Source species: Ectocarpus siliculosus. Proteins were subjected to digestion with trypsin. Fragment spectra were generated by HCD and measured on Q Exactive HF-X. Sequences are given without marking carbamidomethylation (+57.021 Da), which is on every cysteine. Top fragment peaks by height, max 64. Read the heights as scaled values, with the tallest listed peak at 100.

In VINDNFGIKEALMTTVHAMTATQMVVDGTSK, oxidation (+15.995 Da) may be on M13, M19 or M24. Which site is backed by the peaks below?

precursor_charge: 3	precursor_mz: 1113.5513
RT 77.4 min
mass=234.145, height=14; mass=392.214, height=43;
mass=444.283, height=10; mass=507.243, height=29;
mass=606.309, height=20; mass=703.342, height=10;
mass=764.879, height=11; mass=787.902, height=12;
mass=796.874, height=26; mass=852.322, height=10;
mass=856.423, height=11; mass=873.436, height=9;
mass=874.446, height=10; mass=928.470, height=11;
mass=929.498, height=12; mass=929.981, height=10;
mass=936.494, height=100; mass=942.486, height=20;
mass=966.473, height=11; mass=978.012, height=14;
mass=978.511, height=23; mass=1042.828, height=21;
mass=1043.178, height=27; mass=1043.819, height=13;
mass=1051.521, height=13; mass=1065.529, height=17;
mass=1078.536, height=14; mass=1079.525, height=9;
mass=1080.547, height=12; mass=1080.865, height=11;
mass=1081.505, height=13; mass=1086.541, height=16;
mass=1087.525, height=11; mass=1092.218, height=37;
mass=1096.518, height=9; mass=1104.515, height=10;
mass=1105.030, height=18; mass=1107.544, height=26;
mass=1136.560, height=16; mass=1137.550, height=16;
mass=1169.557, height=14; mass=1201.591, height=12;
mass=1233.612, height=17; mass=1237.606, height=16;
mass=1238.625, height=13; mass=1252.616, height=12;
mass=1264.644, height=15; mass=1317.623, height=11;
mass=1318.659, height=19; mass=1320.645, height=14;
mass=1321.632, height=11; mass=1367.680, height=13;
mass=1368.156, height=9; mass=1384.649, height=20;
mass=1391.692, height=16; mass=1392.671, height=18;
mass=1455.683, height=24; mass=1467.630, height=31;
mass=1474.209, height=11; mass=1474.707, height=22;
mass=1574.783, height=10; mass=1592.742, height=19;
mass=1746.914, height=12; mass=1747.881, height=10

The peptide is VINDNFGIKEALMTTVHAM[+15.9949]TATQMVVDGTSK, with the modification on M19. Take y(10) at 1065.529, b(21)++ at 1137.550 and y(12) at 1237.606: this evidence fits M19 and not M24. M19 accounts for y(15)++ at 796.874, y(13) at 1384.649 and y(14) at 1455.683, which M13 cannot do.

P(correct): 99%
Labelled peaks: [(234.145, "y(2)"), (392.214, "y(4)"), (507.243, "y(5)"), (606.309, "y(6)"), (1065.529, "y(10)"), (1136.560, "y(11)"), (1237.606, "y(12)"), (1384.649, "y(13)"), (1455.683, "y(14)"), (1592.742, "y(15)"), (796.874, "y(15)++"), (1105.030, "y(21)++"), (1169.557, "y(22)++"), (1233.612, "y(23)++"), (1318.659, "y(25)++"), (1042.828, "y(29)+++"), (703.342, "b(6)"), (873.436, "b(8)"), (1746.914, "b(16)"), (942.486, "b(17)++"), (978.012, "b(18)++"), (1051.521, "b(19)++"), (1137.550, "b(21)++"), (1317.623, "b(24)++"), (1474.209, "b(27)++"), (1320.645, "y(13)-CH4SO"), (1391.692, "y(14)-CH4SO"), (764.879, "y(15)-CH4SO++"), (1096.518, "y(21)-NH3++"), (856.423, "b(8)-NH3"), (1092.218, "prec-CH4SO+++"), (1107.544, "prec-H2O+++"), (874.446, "b(8) M+1"), (978.511, "b(18)++ M+1"), (1474.707, "b(27)++ M+1")]